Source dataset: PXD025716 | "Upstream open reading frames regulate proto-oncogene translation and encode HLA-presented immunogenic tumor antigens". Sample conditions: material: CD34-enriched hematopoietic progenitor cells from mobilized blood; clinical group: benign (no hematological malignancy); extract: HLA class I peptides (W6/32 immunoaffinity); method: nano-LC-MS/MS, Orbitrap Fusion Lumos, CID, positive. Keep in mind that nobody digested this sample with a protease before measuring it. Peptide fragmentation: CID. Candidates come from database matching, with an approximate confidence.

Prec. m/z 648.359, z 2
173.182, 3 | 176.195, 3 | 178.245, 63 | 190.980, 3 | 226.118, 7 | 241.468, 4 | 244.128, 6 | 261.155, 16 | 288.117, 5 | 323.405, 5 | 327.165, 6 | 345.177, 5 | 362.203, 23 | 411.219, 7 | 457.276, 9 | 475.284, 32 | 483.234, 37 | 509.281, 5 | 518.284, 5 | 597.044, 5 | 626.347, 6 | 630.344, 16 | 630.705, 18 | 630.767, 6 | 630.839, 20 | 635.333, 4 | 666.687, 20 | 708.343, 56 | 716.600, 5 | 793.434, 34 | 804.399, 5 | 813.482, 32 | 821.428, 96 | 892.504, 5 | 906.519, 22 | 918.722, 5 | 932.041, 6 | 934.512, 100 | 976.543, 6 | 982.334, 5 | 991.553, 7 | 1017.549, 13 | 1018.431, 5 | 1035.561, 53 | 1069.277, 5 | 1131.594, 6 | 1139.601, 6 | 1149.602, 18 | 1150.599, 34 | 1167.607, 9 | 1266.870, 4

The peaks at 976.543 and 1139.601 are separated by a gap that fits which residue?
Difference 163.058, in line with tyrosine (Y) (residue mass 163.063).

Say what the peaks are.
ion	m/z
y2 +NK	261.155
y3 +T	362.203
y4 +L	475.284
y7 +PQI	813.482
y8 +Y	976.543
y9 +Y	1139.601
b3 +RYY	483.234
b5 +PQ	708.343
b6 +I	821.428
b6^2	411.219
b7 +L	934.512
b8 +T	1035.561
b8^2	518.284
b9 +N	1149.602
y2-NH3	244.128
y3-NH3	345.177
y4-H2O	457.276
b6-NH3	804.399
b8-H2O	1017.549
b8-H2O^2	509.281
b9-H2O	1131.594
a6	793.434
a7	906.519
internal-PQ	226.118

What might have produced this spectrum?
- RYYPQILTNK [0.99]

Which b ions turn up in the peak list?
b3, b5, b6, b7, b8 and b9.